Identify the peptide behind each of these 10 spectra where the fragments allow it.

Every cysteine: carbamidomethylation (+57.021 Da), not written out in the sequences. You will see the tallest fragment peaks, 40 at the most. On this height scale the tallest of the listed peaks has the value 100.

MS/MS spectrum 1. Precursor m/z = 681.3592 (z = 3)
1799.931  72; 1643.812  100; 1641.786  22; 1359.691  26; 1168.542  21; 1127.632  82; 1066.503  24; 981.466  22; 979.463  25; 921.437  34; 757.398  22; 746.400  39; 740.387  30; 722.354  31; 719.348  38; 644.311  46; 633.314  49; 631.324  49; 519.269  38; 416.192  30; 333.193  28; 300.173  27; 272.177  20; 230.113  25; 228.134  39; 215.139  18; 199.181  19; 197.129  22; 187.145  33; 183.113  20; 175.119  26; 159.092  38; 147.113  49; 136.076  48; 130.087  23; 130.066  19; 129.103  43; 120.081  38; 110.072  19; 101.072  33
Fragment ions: y16 1799.931 | y5 633.314 | y6 746.400 | y4 519.269 | immonium F 120.081 | a2 101.072 | y11 1359.691 | y1 175.119 | immonium H 110.072
Top candidate: GAIGVLGNHDFTLLNCIAR isolated at M+1
Probability: 90%

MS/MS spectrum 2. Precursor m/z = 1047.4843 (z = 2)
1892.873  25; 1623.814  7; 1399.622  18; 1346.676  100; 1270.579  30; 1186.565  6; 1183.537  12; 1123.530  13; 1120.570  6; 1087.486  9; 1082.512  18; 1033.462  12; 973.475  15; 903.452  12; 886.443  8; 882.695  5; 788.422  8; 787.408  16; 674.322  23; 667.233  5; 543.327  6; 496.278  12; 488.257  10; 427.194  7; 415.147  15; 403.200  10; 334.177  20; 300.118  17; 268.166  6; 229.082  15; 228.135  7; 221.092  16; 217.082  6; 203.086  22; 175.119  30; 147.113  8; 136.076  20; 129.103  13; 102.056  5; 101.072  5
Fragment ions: y12 1270.579 | b3 334.177 | immonium Y 136.076 | y13 1399.622 | y10 1082.512 | b2 221.092 | y1-H2O 129.103 | y11 1183.537 | y4 496.278 | y1 147.113 | immonium E 102.056
Top candidate: GYLCTVESTGGEDLDSYVK isolated at M+1
Probability: 90%
Likely interfering peptide: AMVTDTEPEFSVLGEGGQAR (2+), giving y1 175.119 | b2 203.086 | b4 403.200 | y5 488.257 | y7 674.322 | y8 787.408 | y11 1120.570 | y13 1346.676

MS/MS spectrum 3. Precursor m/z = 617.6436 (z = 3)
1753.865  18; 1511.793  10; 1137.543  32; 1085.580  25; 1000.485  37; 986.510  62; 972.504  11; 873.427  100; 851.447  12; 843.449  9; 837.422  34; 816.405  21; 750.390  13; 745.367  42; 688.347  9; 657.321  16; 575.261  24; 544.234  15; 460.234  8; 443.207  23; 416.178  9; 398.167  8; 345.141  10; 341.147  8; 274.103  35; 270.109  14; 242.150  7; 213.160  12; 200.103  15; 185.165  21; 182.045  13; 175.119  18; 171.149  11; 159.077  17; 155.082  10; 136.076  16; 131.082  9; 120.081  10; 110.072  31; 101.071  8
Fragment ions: y9 1000.485 | y8 837.422 | y10 1137.543 | immonium H 110.072 | y16 1753.865 | y1 175.119 | immonium Y 136.076 | b3 270.109 | y7 750.390 | b8 851.447 | immonium F 120.081 | b2 155.082 | b4 341.147 | immonium Q 101.071
Top candidate: PGDALFLHYSGYGAQVR
Probability: 99%

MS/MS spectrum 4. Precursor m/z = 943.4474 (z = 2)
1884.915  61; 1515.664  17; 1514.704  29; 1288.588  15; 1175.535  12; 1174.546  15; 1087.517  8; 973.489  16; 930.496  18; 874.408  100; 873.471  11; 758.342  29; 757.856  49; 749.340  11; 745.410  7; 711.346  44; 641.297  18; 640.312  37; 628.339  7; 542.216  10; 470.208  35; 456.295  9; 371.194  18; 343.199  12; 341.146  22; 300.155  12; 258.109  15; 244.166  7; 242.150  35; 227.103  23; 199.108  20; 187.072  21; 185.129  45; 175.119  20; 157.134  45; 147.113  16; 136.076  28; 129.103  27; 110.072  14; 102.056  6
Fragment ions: y7 874.408 | y13++ 757.856 | b2 185.129 | a2 157.134 | y6 711.346 | y5 640.312 | b3 242.150 | y3 470.208 | y13 1514.704 | immonium Y 136.076 | y1-H2O 129.103 | int EP 227.103 | int PEN 341.146 | int GE 187.072 | int EP-CO 199.108 | b4 371.194 | y8 973.489 | y1 147.113 | b11 1174.546 | y11 1288.588 | a4 343.199 | int LGE 300.155 | y13-NH3++ 749.340 | y9 1087.517 | immonium E 102.056
Top candidate: ALGEPENSNVYAGLCYK isolated at M+1
Probability: 99%

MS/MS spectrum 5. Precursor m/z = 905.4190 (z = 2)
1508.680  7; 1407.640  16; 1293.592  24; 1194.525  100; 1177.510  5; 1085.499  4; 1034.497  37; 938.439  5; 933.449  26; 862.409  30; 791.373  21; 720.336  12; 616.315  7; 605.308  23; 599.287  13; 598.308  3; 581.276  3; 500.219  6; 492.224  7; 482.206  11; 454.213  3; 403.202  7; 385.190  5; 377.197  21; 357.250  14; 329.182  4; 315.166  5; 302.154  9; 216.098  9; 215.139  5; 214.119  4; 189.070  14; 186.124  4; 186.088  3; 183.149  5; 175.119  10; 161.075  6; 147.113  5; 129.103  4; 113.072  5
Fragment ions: y11 1194.525 | y10 1034.497 | y8 862.409 | y9 933.449 | y12 1293.592 | y5 605.308 | y3 377.197 | y7 791.373 | y13 1407.640 | b2 189.070 | b6-NH3 599.287 | y6 720.336 | y1 175.119 | int TN 216.098 | b3 302.154 | y4 492.224 | y14 1508.680 | b4 403.202 | b6 616.315 | a2 161.075 | b5-NH3 500.219 | int TNV 315.166 | int LT 215.139 | b4-H2O 385.190 | y11-NH3 1177.510 | int NV-CO 186.124 | int NV 214.119 | int LTN 329.182 | b6-H2O 598.308
Top candidate: GMLTNVCTAAADIN[Deamidated]MAR
Probability: 99%

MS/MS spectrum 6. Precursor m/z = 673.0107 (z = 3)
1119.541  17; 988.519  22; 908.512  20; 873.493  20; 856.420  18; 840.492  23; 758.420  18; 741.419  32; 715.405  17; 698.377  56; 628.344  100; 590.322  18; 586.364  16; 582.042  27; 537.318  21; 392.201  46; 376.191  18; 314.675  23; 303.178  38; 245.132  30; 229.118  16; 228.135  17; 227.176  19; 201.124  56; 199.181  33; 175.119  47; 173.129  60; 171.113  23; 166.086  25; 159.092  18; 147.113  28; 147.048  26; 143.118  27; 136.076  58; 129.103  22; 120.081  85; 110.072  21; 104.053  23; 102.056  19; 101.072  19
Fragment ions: y6-NH3 698.377 | y1 175.119 | immonium M 104.053 | y9 988.519 | y8 873.493 | a1 101.072 | immonium E 102.056 | y10 1119.541 | y6 715.405 | y5 586.364
Top candidate: QQELQAVVMDSAEQVALR isolated at M+2
Probability: 50%
Lower-ranked matches: QQELQ[Deamidated]AVVMDSAEQVALR isolated at M+1 (10%); QQ[Deamidated]ELQAVVMDSAEQVALR isolated at M+1 (10%)
The extra dalton could be deamidation or an isotope peak.

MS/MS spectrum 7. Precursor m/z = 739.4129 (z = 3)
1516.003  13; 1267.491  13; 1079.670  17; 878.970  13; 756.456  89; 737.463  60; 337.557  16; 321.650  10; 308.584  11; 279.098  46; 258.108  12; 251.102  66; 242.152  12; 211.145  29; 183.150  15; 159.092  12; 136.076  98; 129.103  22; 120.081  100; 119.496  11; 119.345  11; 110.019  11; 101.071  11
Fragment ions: immonium Y 136.076 | y7 756.456 | a2 251.102 | b2 279.098 | int PI 211.145 | y1-H2O 129.103 | y10 1079.670 | int PI-CO 183.150 | int QL 242.152 | immonium Q 101.071
Top candidate: DYIDSTIGLSAPIIPISAQLK isolated at M+1
Probability: 60%

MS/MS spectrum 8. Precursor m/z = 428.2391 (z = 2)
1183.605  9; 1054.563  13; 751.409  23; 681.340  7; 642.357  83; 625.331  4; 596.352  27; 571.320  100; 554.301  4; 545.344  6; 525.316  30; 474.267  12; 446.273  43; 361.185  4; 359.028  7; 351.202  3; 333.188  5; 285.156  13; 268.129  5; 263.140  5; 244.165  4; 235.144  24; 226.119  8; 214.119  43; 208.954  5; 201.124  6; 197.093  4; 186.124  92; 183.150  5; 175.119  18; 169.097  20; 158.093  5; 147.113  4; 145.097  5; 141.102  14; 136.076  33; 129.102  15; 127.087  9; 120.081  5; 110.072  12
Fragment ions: y5 571.320 | a2 186.124 | y6 642.357 | b2 214.119 | int AP 169.097 | y1 175.119 | int AP-CO 141.102 | b3 285.156 | y4 474.267 | b3-NH3 268.129 | y1-NH3 158.093 | b2-NH3 197.093 | y6-NH3 625.331 | y3 361.185
Top candidate: NVAPLS[Formyl]AR
Probability: 75%

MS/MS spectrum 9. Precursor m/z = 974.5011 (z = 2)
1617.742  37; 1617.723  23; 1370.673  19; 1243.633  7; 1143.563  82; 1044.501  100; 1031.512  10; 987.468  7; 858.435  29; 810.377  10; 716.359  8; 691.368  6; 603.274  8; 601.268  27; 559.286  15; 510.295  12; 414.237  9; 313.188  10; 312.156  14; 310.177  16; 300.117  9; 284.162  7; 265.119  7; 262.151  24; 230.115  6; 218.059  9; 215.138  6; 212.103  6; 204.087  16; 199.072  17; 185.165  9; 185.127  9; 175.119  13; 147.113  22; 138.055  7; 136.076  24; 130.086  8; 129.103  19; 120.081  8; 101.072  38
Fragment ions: y9 1044.501 | y10 1143.563 | immonium Q 101.072 | y7 858.435 | immonium Y 136.076 | y1 147.113 | y1-H2O 129.103 | y12 1370.673 | y2 310.177 | b5-H2O 559.286 | y4 510.295 | b3 313.188 | b4 414.237 | b2 185.127 | y1-NH3 130.086 | immonium F 120.081 | y8 987.468 | int TY 265.119 | int QT 230.115 | int QT-H2O 212.103
Top candidate: LAQTYQVVGESNFSLYK isolated at M+1
Probability: 99%

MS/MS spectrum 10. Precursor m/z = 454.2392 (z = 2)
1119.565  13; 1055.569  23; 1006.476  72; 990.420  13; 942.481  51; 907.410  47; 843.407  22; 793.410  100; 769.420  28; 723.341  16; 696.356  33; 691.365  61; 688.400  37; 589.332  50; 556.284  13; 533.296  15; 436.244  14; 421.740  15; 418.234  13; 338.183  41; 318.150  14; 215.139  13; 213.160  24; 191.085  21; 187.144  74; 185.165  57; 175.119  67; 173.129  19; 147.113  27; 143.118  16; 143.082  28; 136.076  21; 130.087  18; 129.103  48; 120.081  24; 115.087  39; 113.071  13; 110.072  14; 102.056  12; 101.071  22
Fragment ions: y1 175.119 | y5 589.332 | y6 688.400 | a2 191.085 | parent-CH4SO++ 421.740 | b3 318.150 | immonium E 102.056
Top candidate: M[Oxidation]AVEATLR isolated at M+1
Probability: 40%

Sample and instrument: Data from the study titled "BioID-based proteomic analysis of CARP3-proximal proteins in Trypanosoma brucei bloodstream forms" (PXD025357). Species sampled: Trypanosoma brucei. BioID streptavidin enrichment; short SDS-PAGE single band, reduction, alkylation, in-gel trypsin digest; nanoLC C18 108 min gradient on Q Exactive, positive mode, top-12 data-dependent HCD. Proteins were proteolysed with trypsin. Instrument: Q Exactive. Fragments with a clear isotope pattern were recalculated as singly charged ions.